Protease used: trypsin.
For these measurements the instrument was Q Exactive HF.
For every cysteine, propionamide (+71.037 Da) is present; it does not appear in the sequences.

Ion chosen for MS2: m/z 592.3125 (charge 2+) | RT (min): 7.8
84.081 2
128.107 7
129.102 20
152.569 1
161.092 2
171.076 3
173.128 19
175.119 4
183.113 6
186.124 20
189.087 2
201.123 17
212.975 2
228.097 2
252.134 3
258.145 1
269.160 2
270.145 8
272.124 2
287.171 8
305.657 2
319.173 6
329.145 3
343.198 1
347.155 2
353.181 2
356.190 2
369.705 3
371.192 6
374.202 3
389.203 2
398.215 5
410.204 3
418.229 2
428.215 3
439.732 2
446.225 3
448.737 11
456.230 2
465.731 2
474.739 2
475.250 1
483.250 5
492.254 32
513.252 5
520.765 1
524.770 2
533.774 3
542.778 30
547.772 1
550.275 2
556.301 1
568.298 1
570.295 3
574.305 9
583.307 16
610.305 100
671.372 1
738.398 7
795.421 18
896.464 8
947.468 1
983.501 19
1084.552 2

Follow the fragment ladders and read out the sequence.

The 2+ precursor at m/z 592.3125 corresponds to a neutral mass of 1182.610 Da.

y ions read from the C-terminal end; the starting point is water plus a proton (19.018):
y1 175.119: +156.101 = R
y3 319.173: +144.054 = maybe G + S; order not shown
y4 456.230: +137.057 = H
y5 513.252: +57.022 = G
y6 610.305: +97.053 = P
y7 738.398: +128.093 = K
y8 795.421: +57.023 = G
y9 896.464: +101.043 = T
y10 983.501: +87.037 = S
y11 1084.552: +101.051 = T
Final y -> MH+: 99.07 = V

Reading the b ions from the N-terminus, with a proton (1.007) as the start:
b2 201.123: +200.116 = maybe L/I + S, or T + V; order not shown
b4 389.203: +188.080 = maybe G + M, or S + T; order not shown
b5 446.225: +57.022 = G
b7 671.372: +225.147 = maybe K + P; order not shown

Result: VTSTGKPGH<gap 144.054>R, incomplete where a mass is shown.

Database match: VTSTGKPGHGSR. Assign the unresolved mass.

GS accounts for the 144.054 gap (calc. 144.053).
The peptide's calculated mass is 1182.611 Da.

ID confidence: near certain, 99%
Labelled peaks: y1 = 175.119, y3 = 319.173, y4 = 456.230, y5 = 513.252, y6 = 610.305, y6 2+ = 305.657, y7 = 738.398, y7 2+ = 369.705, y8 = 795.421, y8 2+ = 398.215, y9 = 896.464, y9 2+ = 448.737, y10 = 983.501, y10 2+ = 492.254, y11 = 1084.552, y11 2+ = 542.778, b2 = 201.123, b4 = 389.203, b5 = 446.225, b7 = 671.372, y9-H2O 2+ = 439.732, y10-H2O 2+ = 483.250, y11-H2O 2+ = 533.774, b2-H2O = 183.113, b3-H2O = 270.145, b4-H2O = 371.192, b5-H2O = 428.215, b8-NH3 2+ = 356.190, a2 = 173.128, a5 = 418.229, precursor-H2O 2+ = 583.307, internal TS-CO = 161.092, internal TS-H2O = 171.076, internal GK = 186.124, internal TS = 189.087, internal TGK-H2O = 269.160, internal TGK = 287.171, internal TSTG = 347.155, internal STGK = 374.202, immonium K-NH3 = 84.081